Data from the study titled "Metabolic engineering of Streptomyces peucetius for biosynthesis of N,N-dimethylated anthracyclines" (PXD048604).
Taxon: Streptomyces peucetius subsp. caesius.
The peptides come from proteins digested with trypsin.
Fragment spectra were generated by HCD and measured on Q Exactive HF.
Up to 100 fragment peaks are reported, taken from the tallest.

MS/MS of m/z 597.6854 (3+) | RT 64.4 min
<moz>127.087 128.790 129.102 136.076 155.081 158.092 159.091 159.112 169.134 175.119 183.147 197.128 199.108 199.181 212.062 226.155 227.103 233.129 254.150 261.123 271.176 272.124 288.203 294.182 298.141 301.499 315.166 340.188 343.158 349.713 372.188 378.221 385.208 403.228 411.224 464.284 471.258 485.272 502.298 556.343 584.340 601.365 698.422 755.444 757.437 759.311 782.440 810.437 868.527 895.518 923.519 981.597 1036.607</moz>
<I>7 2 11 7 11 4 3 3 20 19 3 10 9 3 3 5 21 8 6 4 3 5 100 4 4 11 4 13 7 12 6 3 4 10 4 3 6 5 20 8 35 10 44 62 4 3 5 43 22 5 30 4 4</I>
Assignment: KAGDVIPEILGPVVDLR - near certain
Formula: C81H139N21O24; Calculated monoisotopic mass: 1790.0302 Da; Matched intensity: 87%; Bond coverage: 12 of 16; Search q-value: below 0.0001; Taxon: Streptomyces peucetius; Neutral mass: 1790.034 Da; Order not fixed by the main ion series: K1-D4, P7-E8
Labelled peaks: 127.087 GP-CO internal, 155.081 GP internal, 158.092 y1-NH3, 169.134 PV-CO internal, 175.119 y1, 197.128 PV internal, 199.108 PE-CO internal, 227.103 PE internal, 254.150 GPV internal, 271.176 y2-NH3, 272.124 GDV internal, 288.203 y2, 340.188 IPE internal, 343.158 AGDV internal, 349.713 y6^2+, 372.188 b4, 378.221 y7^2+, 385.208 GDVI internal, 403.228 y3, 411.224 PVVD internal, 471.258 b5, 485.272 y4-NH3, 502.298 y4, 556.343 a6, 584.340 b6, 601.365 y5, 698.422 y6, 755.444 y7, 782.440 a8, 810.437 b8, 868.527 y8, 895.518 a9, 923.519 b9, 981.597 y9, 1036.607 b10